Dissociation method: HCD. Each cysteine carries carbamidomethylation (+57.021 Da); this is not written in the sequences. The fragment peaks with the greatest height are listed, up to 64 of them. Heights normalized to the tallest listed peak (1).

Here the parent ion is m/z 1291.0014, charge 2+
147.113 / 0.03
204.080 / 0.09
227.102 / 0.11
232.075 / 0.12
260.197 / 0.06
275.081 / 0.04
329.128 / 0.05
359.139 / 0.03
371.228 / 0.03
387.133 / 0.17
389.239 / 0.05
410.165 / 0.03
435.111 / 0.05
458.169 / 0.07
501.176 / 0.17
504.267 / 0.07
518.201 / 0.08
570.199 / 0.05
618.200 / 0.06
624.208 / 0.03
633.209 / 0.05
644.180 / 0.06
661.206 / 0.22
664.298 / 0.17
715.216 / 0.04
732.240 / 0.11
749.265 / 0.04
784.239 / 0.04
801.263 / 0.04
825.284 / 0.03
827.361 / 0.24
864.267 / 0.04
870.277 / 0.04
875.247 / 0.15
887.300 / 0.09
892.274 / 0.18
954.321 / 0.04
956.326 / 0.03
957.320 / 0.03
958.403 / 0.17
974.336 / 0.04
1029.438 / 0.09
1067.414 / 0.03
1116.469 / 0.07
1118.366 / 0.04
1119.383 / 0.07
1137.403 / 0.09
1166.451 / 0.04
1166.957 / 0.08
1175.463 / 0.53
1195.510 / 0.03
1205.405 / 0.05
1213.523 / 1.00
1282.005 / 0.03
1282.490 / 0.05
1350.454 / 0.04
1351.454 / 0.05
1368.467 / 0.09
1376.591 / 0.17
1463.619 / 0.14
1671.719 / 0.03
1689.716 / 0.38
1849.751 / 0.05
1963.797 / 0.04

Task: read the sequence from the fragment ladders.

With a charge of 2+, the precursor at m/z 1291.0014 amounts to 2579.988 Da as a neutral molecule.

y series, read from the C-terminus, starting from water plus a proton (19.018):
y1 147.113: +128.095 = K
y2 260.197: +113.084 = L/I
y3 389.239: +129.042 = E
y4 504.267: +115.028 = D
y5 664.298: +160.031 = C(+57.02)
y6 827.361: +163.063 = Y
y7 958.403: +131.042 = M
y8 1029.438: +71.035 = A
y9 1116.469: +87.031 = S
y10 1213.523: +97.054 = P
y11 1376.591: +163.068 = Y
y12 1463.619: +87.028 = S
y14 1689.716: +226.097 = a mass that would fit E + P
y15 1849.751: +160.035 = C(+57.02)
y16 1963.797: +114.046 = N
Difference between MH+ and the last y ion: 617.20 = a stretch that the mass alone does not identify

b series read N-terminus first; origin at a proton (1.007):
b2 232.075: +231.068 = a mass that would fit A + C(+57.02)
b3 329.128: +97.053 = P
b4 458.169: +129.041 = E
b5 618.200: +160.031 = C(+57.02)
b6 732.240: +114.040 = N
b7 892.274: +160.034 = C(+57.02)
b9 1118.366: +226.092 = a mass that would fit E + P
b10 1205.405: +87.039 = S
b11 1368.467: +163.062 = Y

Sequence with mass gaps: <231.068>PECNC<226.092>SYPSAMYCDELK. Leu and Ile weigh the same, so both are written L.

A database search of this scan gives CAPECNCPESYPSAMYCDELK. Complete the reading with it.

The gap of 231.068 is C[+57.0215]A, calculated 231.068.
The gap of 226.092 is PE, calculated 226.095.
Its calculated mass is 2579.974 Da, and the precursor gives 2579.988.

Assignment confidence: confident
Peak identities:
- y1 +K, 147.11
- y2 +L, 260.20
- y3 +E, 389.24
- y4 +D, 504.27
- y5 +C, 664.30
- y6 +Y, 827.36
- y7 +M, 958.40
- y8 +A, 1029.44
- y9 +S, 1116.47
- y10 +P, 1213.52
- y11 +Y, 1376.59
- y12 +S, 1463.62
- y14 +PE, 1689.72
- y15 +C, 1849.75
- y16 +N, 1963.80
- y19 2+ +PEC, 1175.46
- b2 +CA, 232.08
- b3 +P, 329.13
- b4 +E, 458.17
- b5 +C, 618.20
- b6 +N, 732.24
- b7 +C, 892.27
- b9 +PE, 1118.37
- b10 +S, 1205.41
- b11 +Y, 1368.47
- y3-H2O, 371.23
- y10-H2O, 1195.51
- y19-H2O 2+, 1166.45
- y19-NH3 2+, 1166.96
- b6-NH3, 715.22
- b7-NH3, 875.25
- b11-H2O, 1350.45
- a2, 204.08
- prec-NH3 2+, 1282.49
- int. PE, 227.10
- int. CN, 275.08
- int. PEC, 387.13
- int. CNC, 435.11
- int. PECN, 501.18
- int. PECNC, 661.21
- b11-H2O isotope, 1351.45